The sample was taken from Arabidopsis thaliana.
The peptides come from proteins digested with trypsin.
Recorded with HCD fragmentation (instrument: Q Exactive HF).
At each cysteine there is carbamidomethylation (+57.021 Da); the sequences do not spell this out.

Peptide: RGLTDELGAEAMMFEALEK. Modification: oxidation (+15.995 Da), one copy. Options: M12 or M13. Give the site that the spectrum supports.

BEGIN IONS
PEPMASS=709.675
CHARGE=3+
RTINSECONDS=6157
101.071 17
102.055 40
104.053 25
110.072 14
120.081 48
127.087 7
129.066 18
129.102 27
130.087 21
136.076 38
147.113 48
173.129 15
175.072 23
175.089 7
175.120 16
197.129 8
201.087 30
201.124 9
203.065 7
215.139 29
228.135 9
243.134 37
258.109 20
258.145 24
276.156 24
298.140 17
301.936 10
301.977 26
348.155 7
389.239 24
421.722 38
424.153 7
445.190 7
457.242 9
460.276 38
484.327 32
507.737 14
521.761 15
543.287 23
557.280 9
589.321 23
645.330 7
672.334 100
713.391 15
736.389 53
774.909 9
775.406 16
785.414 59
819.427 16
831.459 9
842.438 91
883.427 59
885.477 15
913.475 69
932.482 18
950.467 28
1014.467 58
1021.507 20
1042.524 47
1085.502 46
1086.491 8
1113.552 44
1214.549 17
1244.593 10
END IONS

Modified at M13: RGLTDELGAEAMM(ox)FEALEK. y7 at 883.427 and b12 at 1244.593: consistent with M13, not with M12.

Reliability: 0.99
What each peak is: b6 at 672.334, b8 at 842.438, b9 at 913.475, y7 at 883.427, b7 at 785.414, y8 at 1014.467, y6 at 736.389, y1 at 147.113, Imm-F at 120.081, b10 at 1042.524, y9 at 1085.502, b11 at 1113.552, Imm-E at 102.055, y4 at 460.276, b8^2 at 421.722, internal EL at 243.134, internal AE at 201.087, internal LT at 215.139, y8-CH4SO at 950.467, y1-H2O at 129.102, Imm-M at 104.053, y3 at 389.239, y2-H2O at 258.145, y2 at 276.156, b5 at 543.287, y5 at 589.321, y1-NH3 at 130.087, internal GAE at 258.109, y9-CH4SO at 1021.507, internal GA at 129.066, y10 at 1214.549, internal GA-CO at 101.071, y7-CH4SO at 819.427, b10^2 at 521.761, a9 at 885.477, y8^2 at 507.737, b12 at 1244.593, b9^2 at 457.242, b11^2 at 557.280, internal LT-H2O at 197.129, internal FEA at 348.155, internal M(ox)FE at 424.153